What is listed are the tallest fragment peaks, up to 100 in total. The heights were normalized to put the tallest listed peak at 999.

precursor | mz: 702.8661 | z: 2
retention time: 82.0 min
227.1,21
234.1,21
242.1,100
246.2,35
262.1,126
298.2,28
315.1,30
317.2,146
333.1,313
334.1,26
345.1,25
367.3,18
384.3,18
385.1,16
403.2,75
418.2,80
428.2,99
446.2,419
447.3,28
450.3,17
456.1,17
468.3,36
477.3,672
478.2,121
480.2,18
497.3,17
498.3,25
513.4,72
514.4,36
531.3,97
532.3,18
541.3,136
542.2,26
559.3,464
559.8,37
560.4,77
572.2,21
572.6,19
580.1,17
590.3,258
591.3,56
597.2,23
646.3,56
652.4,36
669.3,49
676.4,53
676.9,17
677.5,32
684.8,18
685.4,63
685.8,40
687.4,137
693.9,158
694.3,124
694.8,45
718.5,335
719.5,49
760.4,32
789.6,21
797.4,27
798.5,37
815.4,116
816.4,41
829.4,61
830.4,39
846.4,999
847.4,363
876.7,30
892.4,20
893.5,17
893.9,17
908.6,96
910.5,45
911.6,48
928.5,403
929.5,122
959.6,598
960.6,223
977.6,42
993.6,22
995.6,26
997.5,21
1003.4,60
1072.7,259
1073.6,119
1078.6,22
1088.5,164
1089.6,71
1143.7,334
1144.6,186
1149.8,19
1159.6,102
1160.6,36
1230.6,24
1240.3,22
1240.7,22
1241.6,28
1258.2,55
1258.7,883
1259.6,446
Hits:
1) TC[Carbamidomethyl]ALIQQIC[Carbamidomethyl]AVK - 99%
Elemental formula: C59H105N17O18S2 | Calculated monoisotopic mass: 1403.7265 Da | Error: -6.3 ppm | Cleavages seen: 11 of 11 | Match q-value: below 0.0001 | Source protein: Large ribosomal subunit protein uL6 alpha-beta domain-containing protein (AB1Y20_003292, A0AB34JEE3) | Stretches of unproven order: none
Explained peaks: 234.1: a2; 246.2: y2; 262.1: b2; 315.1: b3-18; 317.2: y3; 333.1: b3; 418.2: a4; 428.2: b4-18; 446.2: b4; 447.3: b4 isotope; 477.3: y4; 478.2: y4 isotope; 531.3: a5; 541.3: b5-18; 542.2: b5-18 isotope; 559.3: b5; 590.3: y5; 591.3: y5 isotope; 652.4: y11^2+; 669.3: b6-18; 687.4: b6; 693.9: precursor-18^2+; 718.5: y6; 719.5: y6 isotope; 797.4: b7-18; 798.5: b7-17; 815.4: b7; 816.4: b7 isotope; 829.4: y7-17; 830.4: y7-17 isotope; 846.4: y7; 847.4: y7 isotope; 910.5: b8-18; 911.6: b8-17; 928.5: b8; 929.5: b8 isotope; 959.6: y8; 960.6: y8 isotope; 1072.7: y9; 1073.6: y9 isotope; 1088.5: b9; 1089.6: b9 isotope; 1143.7: y10; 1144.6: y10 isotope; 1159.6: b10; 1160.6: b10 isotope; 1240.7: b11-18; 1241.6: b11-17; 1258.7: b11; 1259.6: b11 isotope

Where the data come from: Species sampled: Prymnesium parvum. enzyme=trypsin. Instrument: Orbitrap Fusion (fragmentation by CID). Fragment masses are of low resolution, good to about 0.5 m/z.